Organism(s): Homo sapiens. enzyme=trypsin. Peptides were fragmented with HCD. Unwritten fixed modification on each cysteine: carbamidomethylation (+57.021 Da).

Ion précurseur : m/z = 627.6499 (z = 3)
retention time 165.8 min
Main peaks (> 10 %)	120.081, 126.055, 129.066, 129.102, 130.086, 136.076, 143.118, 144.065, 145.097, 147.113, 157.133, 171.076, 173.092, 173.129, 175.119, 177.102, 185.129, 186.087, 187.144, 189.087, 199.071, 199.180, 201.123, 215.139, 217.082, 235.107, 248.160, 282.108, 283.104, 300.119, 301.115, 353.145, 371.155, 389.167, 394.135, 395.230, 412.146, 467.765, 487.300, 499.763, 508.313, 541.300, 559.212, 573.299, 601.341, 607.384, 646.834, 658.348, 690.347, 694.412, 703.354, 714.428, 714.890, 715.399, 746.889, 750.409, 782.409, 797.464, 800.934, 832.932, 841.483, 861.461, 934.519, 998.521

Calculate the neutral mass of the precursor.
It comes to 1879.928 Da, via (m/z − 1.00728) × 3.

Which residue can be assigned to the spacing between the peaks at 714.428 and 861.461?
It works out to 147.033, which fits methionine (M) with oxidation (residue mass 147.035).

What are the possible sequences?
DTTALSFFHM[Oxidation]LNGAALR, 0.99

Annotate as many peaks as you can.
F immonium (120.081) | GA internal (129.066) | TA-CO internal (145.097) | AL-CO internal (157.133) | TA internal (173.092) | LS-CO internal (173.129) | y1+ (175.119) | AL internal (185.129) | a2+ (189.087) | b2-H2O+ (199.071) | LS internal (201.123) | b2+ (217.082) | SF internal (235.107) | b3-H2O+ (300.119) | b4-H2O+ (371.155) | b4+ (389.167) | y9-CH4SO++ (467.765) | y5+ (487.300) | y9++ (499.763) | y10-CH4SO++ (541.300) | y10++ (573.299) | y6+ (601.341) | y11++ (646.834) | y12-CH4SO++ (658.348) | y12++ (690.347) | y7+ (714.428) | y13-CH4SO++ (714.890) | y13++ (746.889) | y14-CH4SO++ (750.409) | y14++ (782.409) | y8-CH4SO+ (797.464) | y15-CH4SO++ (800.934) | y15++ (832.932) | y8+ (861.461) | y9-CH4SO+ (934.519) | y9+ (998.521)

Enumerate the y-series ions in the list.
y1, y5, y6, y7, y8, y9, y10, y11, y12, y13, y14 and y15.

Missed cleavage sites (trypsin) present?
Missed sites: 0.

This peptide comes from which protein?
Leucine-rich PPR motif-containing protein, mitochondrial (LRPPRC, P42704), residues 783 to 799.

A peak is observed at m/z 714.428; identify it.
The m/z 714.428 peak is y7+, meaning the last 7 residues (LNGAALR), charge 1+.